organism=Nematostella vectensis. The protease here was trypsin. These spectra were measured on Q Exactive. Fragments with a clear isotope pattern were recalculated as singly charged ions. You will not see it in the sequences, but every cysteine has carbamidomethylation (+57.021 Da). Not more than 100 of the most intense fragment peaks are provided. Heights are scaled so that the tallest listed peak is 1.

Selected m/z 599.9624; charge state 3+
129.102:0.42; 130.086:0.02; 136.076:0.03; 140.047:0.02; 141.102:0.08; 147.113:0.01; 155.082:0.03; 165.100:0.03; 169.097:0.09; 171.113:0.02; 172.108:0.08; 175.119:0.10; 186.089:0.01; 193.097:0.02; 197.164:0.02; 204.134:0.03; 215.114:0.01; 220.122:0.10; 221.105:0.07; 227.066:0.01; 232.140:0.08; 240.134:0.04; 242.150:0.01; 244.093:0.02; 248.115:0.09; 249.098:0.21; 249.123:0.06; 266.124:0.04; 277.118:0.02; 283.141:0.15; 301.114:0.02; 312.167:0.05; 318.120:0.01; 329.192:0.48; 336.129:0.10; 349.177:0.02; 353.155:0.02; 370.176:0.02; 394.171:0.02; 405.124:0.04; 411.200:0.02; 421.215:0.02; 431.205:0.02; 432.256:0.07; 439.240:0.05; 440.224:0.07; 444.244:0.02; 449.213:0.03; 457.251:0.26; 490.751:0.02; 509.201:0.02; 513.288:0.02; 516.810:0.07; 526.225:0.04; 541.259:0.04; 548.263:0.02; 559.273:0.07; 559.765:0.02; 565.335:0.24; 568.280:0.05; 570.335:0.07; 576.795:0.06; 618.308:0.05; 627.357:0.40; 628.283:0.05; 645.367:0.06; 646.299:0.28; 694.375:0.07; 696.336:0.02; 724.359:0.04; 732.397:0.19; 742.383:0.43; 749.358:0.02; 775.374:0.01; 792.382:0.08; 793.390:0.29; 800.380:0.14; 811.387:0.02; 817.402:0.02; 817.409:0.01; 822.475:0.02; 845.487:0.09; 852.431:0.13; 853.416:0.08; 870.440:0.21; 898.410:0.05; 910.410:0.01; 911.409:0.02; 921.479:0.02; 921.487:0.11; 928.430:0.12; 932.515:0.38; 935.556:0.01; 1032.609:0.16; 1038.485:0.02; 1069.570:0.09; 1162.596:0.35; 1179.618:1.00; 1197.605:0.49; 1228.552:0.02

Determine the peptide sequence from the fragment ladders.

In neutral form, the 3+ precursor at m/z 599.9624 has a mass of 1796.865 Da.

With water plus a proton (19.018) as the starting point, the y ladder from the C-terminus reads:
y1 175.119: +156.101 = R
y2 232.140: +57.021 = G
y3 329.192: +97.052 = P
y4 457.251: +128.059 = Q
y5 570.335: +113.084 = L/I
y6 627.357: +57.022 = G
y7 742.383: +115.026 = D
y8 870.440: +128.057 = Q
The last y ion falls 927.43 short of MH+, which corresponds to a gap of unknown composition

b series | from N-terminus | start H+ (1.007):
b ion 444.244: +443.237 = a gap of unknown composition
b ion 559.273: +115.029 = D
b ion 646.299: +87.026 = S
b ion 800.380: +154.081 = a mass that would fit G + P
b ion 928.430: +128.050 = Q
b ion 1228.552: +300.122 = a mass that would fit H + Y, or N + W

The steps fix {443.237}DS{154.081}QQDGLQPGR, where a mass stands for residues that they leave open. Any L could be I.

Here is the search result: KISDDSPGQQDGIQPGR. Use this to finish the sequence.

KISD accounts for the 443.237 gap (calc. 443.238).
PG accounts for the 154.081 gap (calc. 154.074).
Its calculated mass is 1796.865 Da, and the precursor gives 1796.865.

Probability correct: 99%
Annotation: y3(2+) 165.10, y1 175.12, y2-17 215.11, y2 232.14, internal PGQ 283.14, internal QDG 301.11, y3-17 312.17, y3 329.19, internal SDDS 405.12, internal PGQQ 411.20, y4-18 439.24, y4-17 440.22, b4 444.24, y4 457.25, y9-18(2+) 490.75, internal PGQQD 526.23, b5-18 541.26, b5 559.27, y11-17(2+) 568.28, y5 570.34, y11(2+) 576.80, a6 618.31, y6 627.36, b6 646.30, y7 742.38, b8 800.38, y8-18 852.43, y8-17 853.42, y8 870.44, b9-17 911.41, b9 928.43, b10-18 1038.49, b12 1228.55